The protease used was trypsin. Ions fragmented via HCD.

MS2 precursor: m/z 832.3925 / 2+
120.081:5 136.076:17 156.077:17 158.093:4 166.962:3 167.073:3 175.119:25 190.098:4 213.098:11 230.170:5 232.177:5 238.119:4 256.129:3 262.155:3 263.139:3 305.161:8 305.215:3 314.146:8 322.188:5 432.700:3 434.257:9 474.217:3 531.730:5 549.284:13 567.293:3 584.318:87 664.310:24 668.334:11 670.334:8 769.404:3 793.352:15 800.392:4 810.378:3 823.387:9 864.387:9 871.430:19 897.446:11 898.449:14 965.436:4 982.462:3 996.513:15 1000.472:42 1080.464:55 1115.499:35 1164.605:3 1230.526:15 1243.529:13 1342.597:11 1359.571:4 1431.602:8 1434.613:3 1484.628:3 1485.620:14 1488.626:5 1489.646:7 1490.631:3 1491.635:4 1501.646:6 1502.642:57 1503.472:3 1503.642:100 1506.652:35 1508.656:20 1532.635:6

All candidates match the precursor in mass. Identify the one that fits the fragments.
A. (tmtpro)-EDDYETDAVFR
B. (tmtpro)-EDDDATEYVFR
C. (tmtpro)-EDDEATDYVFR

(tmtpro)-EDDEATDYVFR, choice C. b and y ions with a match: 11 for A, 13 for B and 17 for C.

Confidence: 0.99
What each peak is:
y4 584.318
b7 1080.464
y8 1000.472
y9 1115.499
y1 175.119
b3 664.310
y7 871.430
Imm-Y 136.076
b4 793.352
y10 1230.526
b8 1243.529
b2 549.284
b9 1342.597
b1 434.257
p-H2O++ 823.387
b5 864.387
y2-NH3 305.161
Imm-F 120.081
y2 322.188
y6 800.392
y1-NH3 158.093
b6 965.436
y8-H2O 982.462
y4-NH3 567.293
internal-YV 263.139
tag ion 305.215